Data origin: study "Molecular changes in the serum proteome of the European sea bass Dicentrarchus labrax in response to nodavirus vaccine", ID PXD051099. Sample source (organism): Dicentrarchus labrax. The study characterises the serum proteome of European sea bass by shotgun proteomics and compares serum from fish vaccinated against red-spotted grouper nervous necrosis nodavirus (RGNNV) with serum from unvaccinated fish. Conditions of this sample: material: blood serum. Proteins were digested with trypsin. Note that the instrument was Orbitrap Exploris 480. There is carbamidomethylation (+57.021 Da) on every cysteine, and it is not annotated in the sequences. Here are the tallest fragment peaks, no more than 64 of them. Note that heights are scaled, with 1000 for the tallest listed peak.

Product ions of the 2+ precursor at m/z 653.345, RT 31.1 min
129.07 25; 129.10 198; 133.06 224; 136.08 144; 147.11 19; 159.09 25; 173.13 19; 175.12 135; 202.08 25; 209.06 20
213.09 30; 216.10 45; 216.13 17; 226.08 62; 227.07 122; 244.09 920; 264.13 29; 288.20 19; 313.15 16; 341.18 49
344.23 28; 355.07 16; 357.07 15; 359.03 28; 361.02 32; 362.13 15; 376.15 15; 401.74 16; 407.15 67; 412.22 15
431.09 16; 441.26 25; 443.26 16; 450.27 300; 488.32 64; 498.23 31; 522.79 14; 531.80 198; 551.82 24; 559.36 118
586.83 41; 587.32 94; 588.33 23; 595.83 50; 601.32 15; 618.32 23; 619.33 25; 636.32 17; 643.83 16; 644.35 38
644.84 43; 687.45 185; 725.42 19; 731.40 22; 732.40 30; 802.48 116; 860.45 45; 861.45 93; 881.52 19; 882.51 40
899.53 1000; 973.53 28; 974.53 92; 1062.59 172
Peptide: DQYPDKASIIR
Est. probability: 0.99
Calculated mass: 1304.6725 Da
Explained intensity: 75%
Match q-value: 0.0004
Neutral mass: 1304.675 Da
Specificity: one end was not made by the enzyme
Assigned peaks: y8 (899.53), b2 (244.09), y8(2+) (450.27), y9(2+) (531.80), y6 (687.45), y9 (1062.59), imm. Y (136.08), y1 (175.12), b2-NH3 (227.07), y5 (559.36), y7 (802.48), y10-NH3(2+) (587.32), b3 (407.15), y4 (488.32), b2-H2O (226.08), y10(2+) (595.83), PDK internal (341.18), a2 (216.10), y10-H2O(2+) (586.83), y8-NH3 (882.51), PD internal (213.09), y6(2+) (344.23), y8-H2O(2+) (441.26), y2 (288.20), y8-H2O (881.52), y7(2+) (401.74), PDKA internal (412.22), YPD internal (376.15), y9-H2O(2+) (522.79)